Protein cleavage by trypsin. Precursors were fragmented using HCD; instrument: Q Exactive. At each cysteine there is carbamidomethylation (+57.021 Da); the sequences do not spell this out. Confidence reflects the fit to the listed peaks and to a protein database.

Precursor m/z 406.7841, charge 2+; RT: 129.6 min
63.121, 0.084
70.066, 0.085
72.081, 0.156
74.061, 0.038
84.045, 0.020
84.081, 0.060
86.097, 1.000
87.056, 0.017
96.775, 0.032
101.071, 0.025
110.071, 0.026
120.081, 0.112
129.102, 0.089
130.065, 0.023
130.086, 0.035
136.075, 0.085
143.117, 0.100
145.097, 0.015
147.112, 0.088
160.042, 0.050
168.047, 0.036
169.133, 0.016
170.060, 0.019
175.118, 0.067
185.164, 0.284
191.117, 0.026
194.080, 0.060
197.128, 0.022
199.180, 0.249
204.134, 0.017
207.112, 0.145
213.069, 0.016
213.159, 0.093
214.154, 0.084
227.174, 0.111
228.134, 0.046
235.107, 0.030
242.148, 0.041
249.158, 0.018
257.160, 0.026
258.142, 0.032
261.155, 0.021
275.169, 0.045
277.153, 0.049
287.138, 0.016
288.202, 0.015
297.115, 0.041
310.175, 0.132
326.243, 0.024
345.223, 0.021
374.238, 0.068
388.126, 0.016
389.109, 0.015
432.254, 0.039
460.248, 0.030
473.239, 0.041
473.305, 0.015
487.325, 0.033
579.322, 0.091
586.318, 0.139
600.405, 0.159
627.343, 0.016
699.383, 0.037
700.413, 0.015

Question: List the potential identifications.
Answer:
1. LVLLVQK 95%

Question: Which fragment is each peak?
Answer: 147.112 -> y1; 275.169 -> y2; 374.238 -> y3; 487.325 -> y4; 600.405 -> y5; 213.159 -> b2; 326.243 -> b3; 129.102 -> y1-H2O; 130.086 -> y1-NH3; 257.160 -> y2-H2O; 258.142 -> y2-NH3; 185.164 -> a2; 199.180 -> internal-LL-CO; 227.174 -> internal-LL; 228.134 -> internal-VQ; 72.081 -> imm. V; 84.045 -> imm. Q-NH3; 84.081 -> imm. K-NH3; 86.097 -> imm. L/I; 101.071 -> imm. Q

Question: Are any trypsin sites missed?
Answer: No missed sites.

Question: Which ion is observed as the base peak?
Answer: You are looking at imm. L/I at m/z 86.097, which corresponds to the immonium ion of leucine or isoleucine.

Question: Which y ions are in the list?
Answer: y1, y2, y3, y4 and y5.

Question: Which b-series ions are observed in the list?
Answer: b2 and b3.